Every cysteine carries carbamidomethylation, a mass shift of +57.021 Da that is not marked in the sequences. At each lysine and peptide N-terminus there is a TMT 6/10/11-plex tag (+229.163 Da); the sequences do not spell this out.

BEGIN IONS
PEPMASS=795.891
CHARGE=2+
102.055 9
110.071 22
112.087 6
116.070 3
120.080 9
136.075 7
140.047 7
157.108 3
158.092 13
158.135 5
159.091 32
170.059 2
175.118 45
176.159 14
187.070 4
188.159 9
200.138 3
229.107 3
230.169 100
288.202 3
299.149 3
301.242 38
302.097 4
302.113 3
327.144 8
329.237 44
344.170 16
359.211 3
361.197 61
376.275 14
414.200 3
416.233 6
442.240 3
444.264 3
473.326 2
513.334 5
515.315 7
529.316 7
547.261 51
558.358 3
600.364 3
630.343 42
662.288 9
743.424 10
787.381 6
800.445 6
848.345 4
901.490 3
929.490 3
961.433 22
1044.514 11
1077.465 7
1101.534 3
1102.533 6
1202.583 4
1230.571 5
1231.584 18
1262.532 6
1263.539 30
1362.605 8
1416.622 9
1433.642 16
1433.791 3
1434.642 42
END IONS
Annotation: 175.118 -> y1, 361.197 -> y2, 547.261 -> y4, 662.288 -> y5, 848.345 -> y7, 961.433 -> y8, 1262.532 -> y10, 329.237 -> b1, 515.315 -> b2, 630.343 -> b3, 743.424 -> b4, 800.445 -> b5, 929.490 -> b6, 1044.514 -> b7, 1101.534 -> b8, 1230.571 -> b9, 157.108 -> y1-H2O, 158.092 -> y1-NH3, 344.170 -> y2-NH3, 301.242 -> a1, 901.490 -> a6, 1202.583 -> a9, 787.381 -> precursor-NH3++, 187.070 -> int. GE, 302.097 -> int. GED, 302.113 -> int. WD, 102.055 -> immonium E, 112.087 -> immonium R-NH3, 159.091 -> immonium W, 230.169 -> tag ion
Ranked matches:
* VWDLGEDGEWR (confidence 0.99)
Mods: only the fixed ones
Formula: C69[13C]4H104N17[15N]O22
Calculated mass: 1589.7677 Da
Share of listed intensity explained: 66%
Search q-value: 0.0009
Protein match: SEH1L (NEMVEDRAFT_v1g135849, A7SWT9)
Species: Nematostella vectensis
Precursor neutral mass: 1589.767 Da
Residues whose order the peaks leave open: none

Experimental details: Taxon: Nematostella vectensis. Sample conditions: material: decellularized mesoglea (extracellular matrix). Proteins were cut into peptides with trypsin. The mass spectrometer was Q Exactive.